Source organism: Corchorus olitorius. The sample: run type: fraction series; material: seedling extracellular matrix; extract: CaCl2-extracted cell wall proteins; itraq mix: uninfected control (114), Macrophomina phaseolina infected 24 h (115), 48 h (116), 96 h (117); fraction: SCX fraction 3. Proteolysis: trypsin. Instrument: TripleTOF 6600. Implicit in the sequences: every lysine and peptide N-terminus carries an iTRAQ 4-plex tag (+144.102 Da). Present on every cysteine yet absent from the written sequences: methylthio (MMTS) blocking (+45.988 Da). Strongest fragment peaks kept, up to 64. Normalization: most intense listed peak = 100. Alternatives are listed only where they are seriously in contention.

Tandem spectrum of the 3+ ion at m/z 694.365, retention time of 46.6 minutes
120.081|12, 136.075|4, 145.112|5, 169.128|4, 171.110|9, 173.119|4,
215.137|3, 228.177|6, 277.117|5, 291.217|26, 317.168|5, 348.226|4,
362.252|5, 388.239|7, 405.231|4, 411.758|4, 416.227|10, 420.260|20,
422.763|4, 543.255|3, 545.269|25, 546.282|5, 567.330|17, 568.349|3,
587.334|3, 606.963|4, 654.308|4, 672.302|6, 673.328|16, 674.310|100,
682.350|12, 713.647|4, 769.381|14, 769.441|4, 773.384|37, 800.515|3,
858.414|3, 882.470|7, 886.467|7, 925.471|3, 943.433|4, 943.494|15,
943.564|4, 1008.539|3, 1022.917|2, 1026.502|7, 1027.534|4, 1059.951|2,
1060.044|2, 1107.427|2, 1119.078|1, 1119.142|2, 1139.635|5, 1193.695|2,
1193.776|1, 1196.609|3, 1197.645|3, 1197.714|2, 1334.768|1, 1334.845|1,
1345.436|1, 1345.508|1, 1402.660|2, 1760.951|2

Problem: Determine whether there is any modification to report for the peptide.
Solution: The answer is no.

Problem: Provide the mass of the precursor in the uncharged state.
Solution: The calculation (m/z − 1.00728) × 3 returns 2080.073 Da.

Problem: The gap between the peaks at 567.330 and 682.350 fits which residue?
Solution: The match is aspartate (D): gap 115.020, residue mass 115.027.

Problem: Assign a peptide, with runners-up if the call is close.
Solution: NGVEEVLGLGSLSDFEK (confidence 99%)

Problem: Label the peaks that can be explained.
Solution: 291.217 -> y_1; 420.260 -> y_2; 567.330 -> y_3; 682.350 -> y_4; 769.381 -> y_5; 882.470 -> y_6; 1026.502 -> y_8; 1196.609 -> y_10; 673.328 -> b_5; 925.471 -> b_8-NH3; 120.081 -> immonium F

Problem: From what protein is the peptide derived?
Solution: malate dehydrogenase (COLO4_17607, A0A1R3JCA1), residues 719 to 735.